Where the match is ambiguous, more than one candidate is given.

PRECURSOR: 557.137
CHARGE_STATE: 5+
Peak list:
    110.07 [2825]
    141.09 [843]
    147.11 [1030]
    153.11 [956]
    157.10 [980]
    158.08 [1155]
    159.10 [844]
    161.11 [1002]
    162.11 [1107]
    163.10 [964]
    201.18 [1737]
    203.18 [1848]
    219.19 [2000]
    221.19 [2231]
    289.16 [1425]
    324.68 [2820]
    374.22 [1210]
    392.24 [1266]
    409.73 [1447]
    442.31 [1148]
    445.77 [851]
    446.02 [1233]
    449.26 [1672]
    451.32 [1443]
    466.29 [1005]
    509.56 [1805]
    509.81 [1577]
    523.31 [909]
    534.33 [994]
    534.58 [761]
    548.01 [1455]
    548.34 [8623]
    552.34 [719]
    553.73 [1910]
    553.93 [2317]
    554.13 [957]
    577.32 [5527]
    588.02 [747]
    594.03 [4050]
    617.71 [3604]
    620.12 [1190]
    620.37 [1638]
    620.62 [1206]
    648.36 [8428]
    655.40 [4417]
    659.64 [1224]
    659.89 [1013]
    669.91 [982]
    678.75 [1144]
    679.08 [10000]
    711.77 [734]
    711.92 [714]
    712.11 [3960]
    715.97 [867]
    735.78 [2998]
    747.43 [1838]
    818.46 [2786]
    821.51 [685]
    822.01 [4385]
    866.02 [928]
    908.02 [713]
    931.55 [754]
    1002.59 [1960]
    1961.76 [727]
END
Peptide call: [+304.2054]-SGQAVALAHPDK[+304.2054]DK[+304.2054]K[+304.2054]
Conf.: 99%
Molecular formula: C95[13C]28H209N33[15N]4O34 | Share of listed intensity explained: 63% | Bonds covered: 12 of 14 | Measured neutral mass: 2780.649 Da
Peak identities:
m/z 110.07: immonium H
m/z 392.24: b1
m/z 442.31: y2(2+)
m/z 449.26: b2
m/z 451.32: y1
m/z 548.34: y6(3+)
m/z 553.73: precursor-NH3(5+)
m/z 553.93: precursor-NH3(5+) M+1
m/z 554.13: precursor-NH3(5+) M+2
m/z 577.32: b3
m/z 594.03: y7(3+)
m/z 617.71: y8(3+)
m/z 620.37: a4
m/z 648.36: b4
m/z 655.40: y9(3+)
m/z 679.08: y10(3+)
m/z 712.11: y11(3+)
m/z 715.97: y4(2+)
m/z 735.78: y12(3+)
m/z 747.43: b5
m/z 818.46: b6
m/z 822.01: y6(2+)
m/z 931.55: b7
m/z 1002.59: b8

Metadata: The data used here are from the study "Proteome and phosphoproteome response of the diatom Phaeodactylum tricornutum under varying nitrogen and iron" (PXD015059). This sample is of Phaeodactylum tricornutum origin. Sample details: material: cells; fraction: fraction 3. Spectra from LTQ Orbitrap Velos.